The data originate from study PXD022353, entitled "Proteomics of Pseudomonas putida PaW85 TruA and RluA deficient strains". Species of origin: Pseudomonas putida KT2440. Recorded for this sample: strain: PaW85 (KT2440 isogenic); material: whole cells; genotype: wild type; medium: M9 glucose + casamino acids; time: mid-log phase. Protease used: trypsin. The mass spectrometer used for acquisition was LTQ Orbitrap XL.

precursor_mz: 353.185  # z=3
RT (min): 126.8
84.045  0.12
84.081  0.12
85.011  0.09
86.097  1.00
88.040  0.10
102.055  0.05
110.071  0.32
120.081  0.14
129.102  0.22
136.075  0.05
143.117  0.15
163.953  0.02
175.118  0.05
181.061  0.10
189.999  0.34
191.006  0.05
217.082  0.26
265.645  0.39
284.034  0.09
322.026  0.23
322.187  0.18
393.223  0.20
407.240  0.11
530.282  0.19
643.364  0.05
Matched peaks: 175.118 y1 | 322.187 y2 | 393.223 y3 | 530.282 y4 | 265.645 y4++ | 643.364 y5 | 407.240 y7++ | 88.040 a1 | 217.082 a2 | 84.045 imm(E-H2O) | 86.097 imm(L/I) | 102.055 imm(E) | 110.071 imm(H) | 120.081 imm(F)
Leading candidate: DEGLLHAFR - secure, 99%
Modifications: none | Elemental formula: C47H72N14O14 | Matched intensity: 68% | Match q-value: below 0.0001 | From protein: DNA polymerase I (polA, Q88RK6) | Protein positions: 707-715 | Residues whose order the peaks leave open: D1-E2, G3-L4